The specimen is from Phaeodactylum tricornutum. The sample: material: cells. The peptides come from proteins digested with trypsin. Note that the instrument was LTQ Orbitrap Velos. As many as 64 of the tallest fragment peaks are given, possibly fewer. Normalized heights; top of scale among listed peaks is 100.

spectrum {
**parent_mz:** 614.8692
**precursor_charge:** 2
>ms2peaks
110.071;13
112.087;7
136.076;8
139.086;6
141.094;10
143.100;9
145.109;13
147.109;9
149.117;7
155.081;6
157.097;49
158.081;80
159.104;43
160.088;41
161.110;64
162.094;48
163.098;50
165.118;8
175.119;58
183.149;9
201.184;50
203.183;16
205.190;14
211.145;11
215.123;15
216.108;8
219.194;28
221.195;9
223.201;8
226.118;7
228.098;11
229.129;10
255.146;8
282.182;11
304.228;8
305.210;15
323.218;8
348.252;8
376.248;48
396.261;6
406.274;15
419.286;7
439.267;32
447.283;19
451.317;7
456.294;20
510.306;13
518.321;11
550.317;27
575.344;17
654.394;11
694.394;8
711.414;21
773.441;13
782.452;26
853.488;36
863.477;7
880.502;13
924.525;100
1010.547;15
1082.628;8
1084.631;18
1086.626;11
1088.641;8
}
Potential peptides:
* (+304.21)-AAAGPTPLAR, 99%
Modified residues: an iTRAQ 8-plex tag on the N-terminus
Monoisotopic mass: 1227.7242 Da
Intensity explained: 29%
Cleavages seen: 6 of 9
Measured neutral mass: 1227.724 Da
Interpreted peaks: 112.087: imm. R-NH3, 175.119: y1, 226.118: internal AGP, 229.129: y2-NH3, 282.182: internal PLA, 305.210: cleaved tag, 348.252: a1, 376.248: b1, 419.286: a2, 439.267: y4-NH3, 447.283: b2, 456.294: y4, 518.321: b3, 575.344: b4, 654.394: y6, 694.394: y7-NH3, 711.414: y7, 773.441: b6, 782.452: y8, 853.488: y9